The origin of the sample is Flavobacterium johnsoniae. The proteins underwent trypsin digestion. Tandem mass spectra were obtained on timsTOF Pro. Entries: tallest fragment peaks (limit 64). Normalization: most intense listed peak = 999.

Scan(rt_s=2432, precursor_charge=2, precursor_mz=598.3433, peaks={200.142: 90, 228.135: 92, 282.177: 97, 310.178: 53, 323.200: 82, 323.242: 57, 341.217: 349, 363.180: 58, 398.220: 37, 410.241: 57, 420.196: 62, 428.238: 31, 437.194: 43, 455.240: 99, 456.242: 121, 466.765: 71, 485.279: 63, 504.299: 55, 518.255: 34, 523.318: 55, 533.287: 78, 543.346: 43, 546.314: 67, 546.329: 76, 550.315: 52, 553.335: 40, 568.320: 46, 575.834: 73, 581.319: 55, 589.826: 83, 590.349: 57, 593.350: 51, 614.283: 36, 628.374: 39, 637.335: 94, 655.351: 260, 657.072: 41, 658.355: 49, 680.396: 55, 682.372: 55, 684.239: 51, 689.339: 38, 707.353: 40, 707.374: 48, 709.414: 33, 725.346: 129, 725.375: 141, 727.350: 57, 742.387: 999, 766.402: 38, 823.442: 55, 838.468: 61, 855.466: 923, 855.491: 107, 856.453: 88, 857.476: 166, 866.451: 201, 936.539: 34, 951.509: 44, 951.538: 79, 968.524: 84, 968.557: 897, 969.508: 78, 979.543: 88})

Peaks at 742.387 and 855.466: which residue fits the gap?
A residue mass of 113.084, that of leucine or isoleucine (L/I), matches the observed gap of 113.079.

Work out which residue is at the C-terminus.
Lysine, written K.

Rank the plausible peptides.
NILISSLGHNK (very strong, 99%)

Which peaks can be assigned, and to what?
200.142 a2, 228.135 b2, 341.217 b3, 363.180 y7-NH3++, 398.220 y3, 428.238 y8++, 455.240 y4, 523.318 b5-H2O, 568.320 y5, 589.826 prec-NH3++, 628.374 b6, 637.335 y6-H2O, 655.351 y6, 725.346 y7-NH3, 742.387 y7, 855.466 y8, 951.538 y9-NH3, 968.557 y9

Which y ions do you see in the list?
y3, y4, y5, y6, y7, y8 and y9.

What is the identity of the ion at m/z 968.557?
The peak at m/z 968.557 belongs to y9, i.e. the last 9 residues (LISSLGHNK), charge 1+.